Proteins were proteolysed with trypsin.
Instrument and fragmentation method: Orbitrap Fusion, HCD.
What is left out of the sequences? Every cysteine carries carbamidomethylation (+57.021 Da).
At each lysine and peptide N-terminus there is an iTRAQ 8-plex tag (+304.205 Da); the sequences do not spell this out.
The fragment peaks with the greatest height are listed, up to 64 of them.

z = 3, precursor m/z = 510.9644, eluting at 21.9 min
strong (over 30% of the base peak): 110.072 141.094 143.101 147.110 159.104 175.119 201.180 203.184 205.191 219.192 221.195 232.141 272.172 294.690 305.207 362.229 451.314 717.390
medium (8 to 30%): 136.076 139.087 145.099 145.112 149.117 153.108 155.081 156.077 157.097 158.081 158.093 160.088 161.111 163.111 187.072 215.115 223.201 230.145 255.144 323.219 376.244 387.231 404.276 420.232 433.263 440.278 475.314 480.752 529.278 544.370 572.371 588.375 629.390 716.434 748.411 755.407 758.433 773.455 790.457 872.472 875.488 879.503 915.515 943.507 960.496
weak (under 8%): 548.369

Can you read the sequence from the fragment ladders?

With m/z 510.9644 and charge 3+, the precursor has a neutral mass of 1529.871 Da.

y series, read from the C-terminus, beginning at water plus a proton (19.018):
y1 451.314: +432.296 = K(+304.21)
y2 588.375: +137.061 = H
y? 716.434: +128.059 = a gap that may be Q, or A + G (this step gives no order)
y? 773.455: +57.021 = G
Delta mass, final y ion to intact peptide (MH+): 757.42 = unidentified residues

Start at 1.007 (a proton) and follow the b series from the N-terminus:
b1 362.229: +361.222 = G with the terminal +304.21
b3 572.371: +210.142 = a gap that may be L/I + P (this step gives no order)
b4 629.390: +57.019 = G
b5 758.433: +129.043 = E
b? 872.472: +114.039 = a mass that would fit N, or G + G
b? 943.507: +71.035 = A
Subtracting water and the last b ion from MH+: 569.36 = a gap that may be H + K(+304.21) (this step gives no order)

Joining the ladders at b 872.472 and y 716.434: 57.02 = G

What the steps support is G{210.142}GEGGAHK; they leave the rest open.

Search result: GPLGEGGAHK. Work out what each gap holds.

210.142: PL, 210.137 by calculation
Calculated mass 1529.878 Da; observed 1529.871 Da.

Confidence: 0.99
Interpreted peaks: {"110.07": "imm. H", "294.69": "y2++", "362.23": "b1+", "387.23": "y5++", "451.31": "y1+", "544.37": "a3+", "572.37": "b3+", "588.38": "y2+", "629.39": "b4+", "716.43": "y4+", "758.43": "b5+", "773.46": "y5+", "872.47": "b7+", "915.52": "a8+", "943.51": "b8+"}